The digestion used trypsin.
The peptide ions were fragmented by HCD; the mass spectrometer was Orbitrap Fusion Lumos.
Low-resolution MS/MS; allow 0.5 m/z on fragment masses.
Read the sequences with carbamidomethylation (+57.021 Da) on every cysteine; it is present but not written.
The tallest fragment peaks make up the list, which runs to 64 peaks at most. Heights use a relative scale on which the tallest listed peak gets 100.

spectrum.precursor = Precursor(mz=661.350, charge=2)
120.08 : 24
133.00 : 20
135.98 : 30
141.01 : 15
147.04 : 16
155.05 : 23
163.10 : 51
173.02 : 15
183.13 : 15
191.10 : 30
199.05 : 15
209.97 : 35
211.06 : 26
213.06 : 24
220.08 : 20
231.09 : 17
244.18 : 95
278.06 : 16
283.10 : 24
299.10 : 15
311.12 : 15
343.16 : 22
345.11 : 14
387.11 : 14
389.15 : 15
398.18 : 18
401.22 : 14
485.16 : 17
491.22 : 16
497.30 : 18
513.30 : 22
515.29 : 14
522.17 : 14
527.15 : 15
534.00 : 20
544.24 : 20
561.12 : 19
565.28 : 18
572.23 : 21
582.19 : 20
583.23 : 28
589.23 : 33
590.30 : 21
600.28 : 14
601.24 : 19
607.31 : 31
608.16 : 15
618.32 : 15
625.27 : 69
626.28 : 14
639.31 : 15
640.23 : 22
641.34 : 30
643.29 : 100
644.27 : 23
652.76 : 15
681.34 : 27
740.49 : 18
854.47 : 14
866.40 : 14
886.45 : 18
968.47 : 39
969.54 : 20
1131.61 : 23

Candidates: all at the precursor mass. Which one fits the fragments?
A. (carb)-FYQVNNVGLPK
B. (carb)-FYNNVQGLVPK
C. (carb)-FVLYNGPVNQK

(carb)-FYNNVQGLVPK, option B. Counting the matched b and y ions gives 7 for A, 14 for B and 4 for C.

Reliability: 85%
Assigned peaks: 120.08: imm F | 135.98: imm Y | 147.04: y1 | 163.10: a1 | 191.10: b1 | 244.18: y2 | 343.16: y3 | 513.30: y5 | 565.28: b4-17 | 582.19: b4 | 641.34: y6 | 681.34: b5 | 740.49: y7 | 854.47: y8 | 866.40: b7 | 968.47: y9 | 969.54: y9 iso1 | 1131.61: y10